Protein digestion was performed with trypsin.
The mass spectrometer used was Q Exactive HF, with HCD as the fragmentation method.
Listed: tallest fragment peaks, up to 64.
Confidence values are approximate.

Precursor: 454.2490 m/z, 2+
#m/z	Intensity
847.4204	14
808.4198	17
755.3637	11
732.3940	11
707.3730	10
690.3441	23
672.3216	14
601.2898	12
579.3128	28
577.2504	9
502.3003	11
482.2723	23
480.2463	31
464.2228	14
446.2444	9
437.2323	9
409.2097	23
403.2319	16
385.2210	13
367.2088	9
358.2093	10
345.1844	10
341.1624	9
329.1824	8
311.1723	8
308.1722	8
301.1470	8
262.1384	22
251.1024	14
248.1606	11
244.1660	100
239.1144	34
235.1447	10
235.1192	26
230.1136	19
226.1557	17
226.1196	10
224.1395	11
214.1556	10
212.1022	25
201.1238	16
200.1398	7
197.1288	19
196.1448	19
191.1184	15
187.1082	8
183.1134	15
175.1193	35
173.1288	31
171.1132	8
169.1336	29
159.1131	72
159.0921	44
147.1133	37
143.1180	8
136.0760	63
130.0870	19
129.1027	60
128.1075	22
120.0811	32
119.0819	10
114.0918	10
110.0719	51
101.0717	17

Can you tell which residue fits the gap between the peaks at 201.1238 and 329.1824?
The spacing comes out at 128.0586. That corresponds to glutamine (Q), residue mass 128.0586.

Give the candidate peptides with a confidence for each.
- VTQVAFDK - 99%

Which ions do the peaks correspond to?
147.1133 -> y1 | 262.1384 -> y2 | 409.2097 -> y3 | 480.2463 -> y4 | 579.3128 -> y5 | 707.3730 -> y6 | 808.4198 -> y7 | 201.1238 -> b2 | 329.1824 -> b3 | 129.1027 -> y1-18 | 130.0870 -> y1-17 | 690.3441 -> y6-17 | 345.1844 -> y6-18^2 | 183.1134 -> b2-18 | 311.1723 -> b3-18 | 173.1288 -> a2 | 101.0717 -> immonium Q | 120.0811 -> immonium F

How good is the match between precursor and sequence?
The error is +2.6 ppm, given a calculated m/z of 454.2478.